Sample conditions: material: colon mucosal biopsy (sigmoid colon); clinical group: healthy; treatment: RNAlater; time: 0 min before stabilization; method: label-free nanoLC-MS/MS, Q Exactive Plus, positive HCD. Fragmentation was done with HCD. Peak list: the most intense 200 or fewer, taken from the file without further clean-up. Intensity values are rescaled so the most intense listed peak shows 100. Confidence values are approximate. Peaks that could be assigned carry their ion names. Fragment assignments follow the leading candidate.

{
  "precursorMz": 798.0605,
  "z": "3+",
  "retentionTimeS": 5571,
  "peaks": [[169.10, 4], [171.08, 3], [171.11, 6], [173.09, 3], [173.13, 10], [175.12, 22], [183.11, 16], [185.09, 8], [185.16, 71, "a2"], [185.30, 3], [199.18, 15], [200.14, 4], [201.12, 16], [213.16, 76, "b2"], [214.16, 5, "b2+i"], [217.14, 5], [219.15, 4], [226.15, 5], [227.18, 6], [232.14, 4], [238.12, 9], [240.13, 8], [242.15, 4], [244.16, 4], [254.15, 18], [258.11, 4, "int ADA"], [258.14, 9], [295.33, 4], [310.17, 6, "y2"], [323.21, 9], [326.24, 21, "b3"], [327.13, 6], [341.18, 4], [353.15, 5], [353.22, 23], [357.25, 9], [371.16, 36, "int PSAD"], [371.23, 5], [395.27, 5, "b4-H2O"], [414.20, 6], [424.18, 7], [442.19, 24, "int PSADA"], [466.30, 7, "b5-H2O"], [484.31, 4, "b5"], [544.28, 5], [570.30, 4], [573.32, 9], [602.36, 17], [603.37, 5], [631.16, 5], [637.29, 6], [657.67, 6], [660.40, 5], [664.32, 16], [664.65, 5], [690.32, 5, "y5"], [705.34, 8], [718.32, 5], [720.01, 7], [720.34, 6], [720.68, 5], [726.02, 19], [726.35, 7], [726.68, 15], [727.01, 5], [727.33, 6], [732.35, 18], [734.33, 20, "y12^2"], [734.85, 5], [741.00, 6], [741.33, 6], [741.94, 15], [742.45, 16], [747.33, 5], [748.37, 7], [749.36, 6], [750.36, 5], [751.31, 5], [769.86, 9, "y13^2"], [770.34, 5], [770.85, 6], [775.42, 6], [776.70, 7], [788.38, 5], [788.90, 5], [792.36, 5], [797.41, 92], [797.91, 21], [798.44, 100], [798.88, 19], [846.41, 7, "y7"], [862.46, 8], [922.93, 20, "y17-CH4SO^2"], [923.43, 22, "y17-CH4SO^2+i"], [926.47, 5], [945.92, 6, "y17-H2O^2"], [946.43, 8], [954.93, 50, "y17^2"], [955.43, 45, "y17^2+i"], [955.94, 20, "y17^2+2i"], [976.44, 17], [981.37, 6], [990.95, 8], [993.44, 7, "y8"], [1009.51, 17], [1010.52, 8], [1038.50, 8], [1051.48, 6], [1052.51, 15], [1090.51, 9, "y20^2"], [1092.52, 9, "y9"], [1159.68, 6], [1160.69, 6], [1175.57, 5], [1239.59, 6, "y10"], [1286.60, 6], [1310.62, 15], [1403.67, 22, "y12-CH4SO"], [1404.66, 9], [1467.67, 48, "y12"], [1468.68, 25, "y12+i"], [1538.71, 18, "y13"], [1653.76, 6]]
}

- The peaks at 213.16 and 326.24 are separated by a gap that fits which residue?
  The interval measures 113.08 and matches leucine or isoleucine (L/I), residue mass 113.08.

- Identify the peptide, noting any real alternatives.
  VIISAPSADAPMFVM(ox)GVNHEKY
Confidence: 0.99

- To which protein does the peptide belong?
  Glyceraldehyde-3-phosphate dehydrogenase (GAPDH, P04406), residues 119 to 140.

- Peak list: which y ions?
  y2, y5, y7, y8, y9, y10, y12, y13, y17 and y20.

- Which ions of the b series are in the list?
  b2, b3 and b5.

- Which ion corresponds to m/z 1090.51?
  mz=1090.51; ion=y20^2; description=the last 20 residues (ISAPSADAPMFVMGVNHEKY), charge 2+